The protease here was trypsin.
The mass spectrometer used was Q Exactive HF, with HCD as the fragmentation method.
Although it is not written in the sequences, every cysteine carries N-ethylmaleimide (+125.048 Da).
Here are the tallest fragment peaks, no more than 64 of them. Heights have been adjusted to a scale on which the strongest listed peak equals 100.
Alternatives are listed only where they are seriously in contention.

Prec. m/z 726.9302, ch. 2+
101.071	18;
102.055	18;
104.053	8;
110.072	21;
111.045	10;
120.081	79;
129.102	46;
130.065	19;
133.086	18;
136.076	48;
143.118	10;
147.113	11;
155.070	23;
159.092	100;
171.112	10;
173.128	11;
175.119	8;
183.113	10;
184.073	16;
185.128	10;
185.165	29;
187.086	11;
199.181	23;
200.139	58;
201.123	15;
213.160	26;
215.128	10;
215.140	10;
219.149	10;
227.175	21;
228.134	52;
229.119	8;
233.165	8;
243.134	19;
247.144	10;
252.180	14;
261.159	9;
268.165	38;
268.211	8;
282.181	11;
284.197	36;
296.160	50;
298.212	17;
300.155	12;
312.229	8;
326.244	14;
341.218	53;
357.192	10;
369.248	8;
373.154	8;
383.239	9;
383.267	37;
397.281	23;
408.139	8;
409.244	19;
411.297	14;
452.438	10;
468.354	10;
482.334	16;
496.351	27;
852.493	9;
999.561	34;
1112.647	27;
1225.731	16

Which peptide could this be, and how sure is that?
NLLIFENLIDLK[+8.0142] (very strong)

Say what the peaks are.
[(102.055, "immonium E"), (120.081, "immonium F"), (200.139, "a2"), (228.134, "b2"), (268.211, "y2"), (341.218, "b3"), (383.239, "y3"), (852.493, "y7"), (999.561, "y8"), (1112.647, "y9"), (1225.731, "y10")]